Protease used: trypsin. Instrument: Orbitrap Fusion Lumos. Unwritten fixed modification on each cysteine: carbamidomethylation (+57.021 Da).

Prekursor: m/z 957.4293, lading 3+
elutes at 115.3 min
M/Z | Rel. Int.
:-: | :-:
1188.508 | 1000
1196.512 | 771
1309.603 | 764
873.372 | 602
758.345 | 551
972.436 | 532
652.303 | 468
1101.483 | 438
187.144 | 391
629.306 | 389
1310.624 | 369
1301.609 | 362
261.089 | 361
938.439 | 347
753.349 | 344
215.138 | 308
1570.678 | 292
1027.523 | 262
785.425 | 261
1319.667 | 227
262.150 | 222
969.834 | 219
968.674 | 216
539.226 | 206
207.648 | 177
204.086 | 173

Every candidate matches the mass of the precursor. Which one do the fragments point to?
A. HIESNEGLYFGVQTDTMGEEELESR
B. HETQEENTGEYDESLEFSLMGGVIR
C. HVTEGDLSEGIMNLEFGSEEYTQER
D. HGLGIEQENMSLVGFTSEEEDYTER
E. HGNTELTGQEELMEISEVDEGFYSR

HGNTELTGQEELMEISEVDEGFYSR, choice E. How many b and y ions match? 1 for A, 0 for B, 0 for C, 1 for D and 14 for E.

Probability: 0.99
Fragment ions: 187.144 internal LT-CO, 215.138 internal LT, 261.089 internal ME, 262.150 y2, 539.226 b5, 629.306 y5, 652.303 b6, 753.349 b7, 758.345 y6, 873.372 y7, 938.439 b9, 972.436 y8, 1101.483 y9, 1188.508 y10, 1196.512 b11, 1301.609 y11, 1309.603 b12